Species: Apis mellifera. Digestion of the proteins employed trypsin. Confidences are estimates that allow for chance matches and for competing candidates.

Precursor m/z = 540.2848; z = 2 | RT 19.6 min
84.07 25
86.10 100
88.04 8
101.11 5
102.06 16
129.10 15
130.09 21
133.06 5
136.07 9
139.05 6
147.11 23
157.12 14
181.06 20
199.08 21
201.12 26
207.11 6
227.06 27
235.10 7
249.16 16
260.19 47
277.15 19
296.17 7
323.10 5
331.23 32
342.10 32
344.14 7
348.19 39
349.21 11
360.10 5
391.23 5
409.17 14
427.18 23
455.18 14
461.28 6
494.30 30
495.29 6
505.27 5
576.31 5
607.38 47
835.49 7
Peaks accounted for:
| m/z | ion |
|---|---|
| 86.10 | imm. L/I |
| 88.04 | imm. D |
| 101.11 | imm. K |
| 102.06 | a1 |
| 129.10 | y1-H2O |
| 147.11 | y1 |
| 207.11 | internal-YA-CO |
| 227.06 | b2-H2O |
| 235.10 | internal-YA |
| 331.23 | y3 |
| 344.14 | internal-DDI |
| 348.19 | internal-LYA |
| 360.10 | b3 |
| 455.18 | b4-H2O |
| 461.28 | internal-ILYA |
| 494.30 | y4 |
| 505.27 | internal-DILY |
| 607.38 | y5 |
| 835.49 | y7 |
Peptide candidates:
  EDDILYALK (99%)
Mods: none; Molecular formula: C49H78N10O17; Theoretical neutral mass: 1078.5546 Da; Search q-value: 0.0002; From protein: pyruvate dehydrogenase (acetyl-transferring) (LOC100578735, A0A7M7H141); Precursor neutral mass: 1078.555 Da; Termini: one end was not made by the enzyme; Stretches of unproven order: E1-D2, A7-L8